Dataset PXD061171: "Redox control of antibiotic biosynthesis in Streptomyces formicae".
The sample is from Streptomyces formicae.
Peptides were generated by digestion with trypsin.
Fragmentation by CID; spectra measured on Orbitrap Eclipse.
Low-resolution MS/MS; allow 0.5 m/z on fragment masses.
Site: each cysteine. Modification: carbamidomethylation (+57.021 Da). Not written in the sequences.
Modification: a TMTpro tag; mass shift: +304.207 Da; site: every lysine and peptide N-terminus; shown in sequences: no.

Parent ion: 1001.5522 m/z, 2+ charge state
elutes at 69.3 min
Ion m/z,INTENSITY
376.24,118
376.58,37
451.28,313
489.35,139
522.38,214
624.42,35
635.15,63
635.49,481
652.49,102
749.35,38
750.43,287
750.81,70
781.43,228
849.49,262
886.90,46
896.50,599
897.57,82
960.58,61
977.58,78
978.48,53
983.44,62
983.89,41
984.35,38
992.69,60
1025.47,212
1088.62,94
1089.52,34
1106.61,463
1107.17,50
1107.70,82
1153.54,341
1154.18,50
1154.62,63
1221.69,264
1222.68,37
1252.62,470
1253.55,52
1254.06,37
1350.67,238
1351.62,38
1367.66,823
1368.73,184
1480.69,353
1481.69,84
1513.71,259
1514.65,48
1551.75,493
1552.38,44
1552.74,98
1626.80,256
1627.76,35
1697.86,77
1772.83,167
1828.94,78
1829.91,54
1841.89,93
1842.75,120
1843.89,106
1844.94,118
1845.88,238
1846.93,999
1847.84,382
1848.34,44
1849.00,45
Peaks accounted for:
451.28 → y1 +K
522.38 → y2 +A
635.49 → y3 +L
750.43 → y4 +D
849.49 → y5 +V
977.58 → y6 +Q
1106.61 → y7 +E
1221.69 → y8 +D
1350.67 → y9 +E
1513.71 → y10 +Y
1626.80 → y11 +L
376.24 → b1 +A
489.35 → b2 +L
652.49 → b3 +Y
781.43 → b4 +E
896.50 → b5 +D
1025.47 → b6 +E
1153.54 → b7 +Q
1252.62 → b8 +V
1367.66 → b9 +D
1480.69 → b10 +L
1551.75 → b11 +A
960.58 → y6-NH3
1088.62 → y7-H2O
624.42 → a3
992.69 → p-H2O++
897.57 → b5 iso1
978.48 → y6 iso1
1222.68 → y8 iso1
1253.55 → b8 iso1
1351.62 → y9 iso1
1368.73 → b9 iso1
1481.69 → b10 iso1
1514.65 → y10 iso1
1627.76 → y11 iso1
Putative peptide: ALYEDEQVDLAK
Chance of being right: 99%
Chemical formula: C77[13C]14H146N16[15N]4O29
Precursor mass error: -0.9 ppm
Intensity explained: 70%
Backbone bonds with an ion: 11 of 11
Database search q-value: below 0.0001
Residues the ladder does not order: none